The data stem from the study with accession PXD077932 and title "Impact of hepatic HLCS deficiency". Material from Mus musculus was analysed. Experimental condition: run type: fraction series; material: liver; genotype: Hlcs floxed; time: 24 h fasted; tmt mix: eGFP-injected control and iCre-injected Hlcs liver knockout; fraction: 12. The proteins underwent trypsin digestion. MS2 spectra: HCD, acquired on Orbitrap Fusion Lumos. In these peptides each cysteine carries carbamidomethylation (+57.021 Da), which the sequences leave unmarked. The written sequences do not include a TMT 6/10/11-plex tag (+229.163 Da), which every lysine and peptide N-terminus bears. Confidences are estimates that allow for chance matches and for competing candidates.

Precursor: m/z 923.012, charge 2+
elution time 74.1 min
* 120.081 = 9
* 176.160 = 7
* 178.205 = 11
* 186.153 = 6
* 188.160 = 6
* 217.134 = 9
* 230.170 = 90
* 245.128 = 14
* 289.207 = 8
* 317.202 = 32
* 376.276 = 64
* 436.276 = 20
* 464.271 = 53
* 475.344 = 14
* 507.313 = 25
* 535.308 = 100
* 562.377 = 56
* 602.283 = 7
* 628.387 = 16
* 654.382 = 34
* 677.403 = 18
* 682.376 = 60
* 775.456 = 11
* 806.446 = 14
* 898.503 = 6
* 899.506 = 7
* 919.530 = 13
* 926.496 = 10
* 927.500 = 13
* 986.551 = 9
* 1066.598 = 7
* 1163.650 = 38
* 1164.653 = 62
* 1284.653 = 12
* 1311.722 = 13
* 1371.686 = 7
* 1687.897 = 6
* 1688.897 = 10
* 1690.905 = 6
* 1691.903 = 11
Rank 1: SFAFPFLEDSVK
Confidence: high, 99%
Mods: only the fixed ones; Chemical formula: C83[13C]8H135N15[15N]2O23; Monoisotopic mass: 1844.0126 Da; Share of listed intensity explained: 77%; Bonds covered: 11 of 11; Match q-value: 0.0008; Specificity: one end was not made by the enzyme; Order not shown by the fragments: none
Peaks accounted for:
b3	535.308
tag ion	230.170
y1	376.276
b4	682.376
y3	562.377
b2	464.271
y8	1163.650
a4	654.382
b1	317.202
a3	507.313
a2	436.276
y4	677.403
y2	475.344
int. FP	245.128
y5	806.446
y6	919.530
b6	926.496
int. FP-CO	217.134
immonium F	120.081
a1	289.207
y7	1066.598
int. PFLED	602.283
a6 iso1	899.506
a6	898.503